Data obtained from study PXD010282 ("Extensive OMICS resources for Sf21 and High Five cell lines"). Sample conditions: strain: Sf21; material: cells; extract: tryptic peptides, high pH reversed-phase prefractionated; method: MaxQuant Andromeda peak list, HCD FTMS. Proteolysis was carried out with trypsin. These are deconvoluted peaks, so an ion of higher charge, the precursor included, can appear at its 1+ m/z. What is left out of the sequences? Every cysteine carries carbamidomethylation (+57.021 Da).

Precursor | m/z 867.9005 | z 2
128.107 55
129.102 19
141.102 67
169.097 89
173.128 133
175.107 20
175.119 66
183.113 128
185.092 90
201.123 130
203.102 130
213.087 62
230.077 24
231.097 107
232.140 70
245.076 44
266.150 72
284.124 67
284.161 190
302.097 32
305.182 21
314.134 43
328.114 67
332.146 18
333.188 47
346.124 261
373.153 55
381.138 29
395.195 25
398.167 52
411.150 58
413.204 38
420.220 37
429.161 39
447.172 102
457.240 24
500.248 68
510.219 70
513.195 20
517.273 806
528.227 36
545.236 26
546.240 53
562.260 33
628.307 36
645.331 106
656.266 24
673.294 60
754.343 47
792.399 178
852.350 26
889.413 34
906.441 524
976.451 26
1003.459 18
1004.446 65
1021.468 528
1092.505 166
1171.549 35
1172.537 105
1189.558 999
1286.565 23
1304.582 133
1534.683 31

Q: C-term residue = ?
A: That is arginine (R).

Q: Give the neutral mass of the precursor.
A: (m/z − 1.00728) × 2 = 1733.786 Da.

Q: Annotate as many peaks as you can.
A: y1 +R = 175.119, y2 +G = 232.140, y3 +T = 333.188, y4 +S = 420.220, y5 +P = 517.273, y6 +Q = 645.331, y7 +F = 792.399, y8 +N = 906.441, y9 +N[Deamidated] = 1021.468, y10 +A = 1092.505, y11 +P = 1189.558, y12 +D = 1304.582, y14 +TE = 1534.683, b2 +VT = 201.123, b5 +TED = 546.240, y5-NH3 = 500.248, y6-NH3 = 628.307, y8-NH3 = 889.413, y9-H2O = 1003.459, y9-NH3 = 1004.446, y11-H2O = 1171.549, y11-NH3 = 1172.537, y12-H2O = 1286.565, b2-H2O = 183.113, b3-H2O = 284.161, b4-H2O = 413.204, b5-H2O = 528.227, a2 = 173.128, internal PA-CO = 141.102, internal PA = 169.097, internal TT-CO = 175.107, internal PS = 185.092, internal TT = 203.102, internal DP = 213.087, internal N[Deamidated]N = 230.077, internal TE = 231.097, internal ED = 245.076, internal DPA = 284.124, internal TTE-H2O = 314.134, internal TED-H2O = 328.114, internal TTE = 332.146, internal TED = 346.124, internal PAN[Deamidated]N = 398.167, internal TTED = 447.172, internal PAN[Deamidated]NF = 545.236, internal PAN[Deamidated]NFQ = 673.294

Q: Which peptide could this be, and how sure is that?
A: VTTEDPAN[Deamidated]NFQPSTGR
Conf.: 99%

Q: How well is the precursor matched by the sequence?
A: The m/z calculates to 867.9001, so the error is +0.5 ppm.

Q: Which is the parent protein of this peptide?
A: Pyruvate carboxylase (LOC118267677, A0A9R0DMK4, Spodoptera frugiperda), residues 381 to 396; it is shared, with other genes numbering 2.

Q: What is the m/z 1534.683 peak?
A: Ion: y14. m/z: 1534.683. Corresponds to the last 14 residues (TEDPANNFQPSTGR), charge 1+.

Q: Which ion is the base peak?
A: m/z 1189.558: y11, the last 11 residues (PANNFQPSTGR), charge 1+.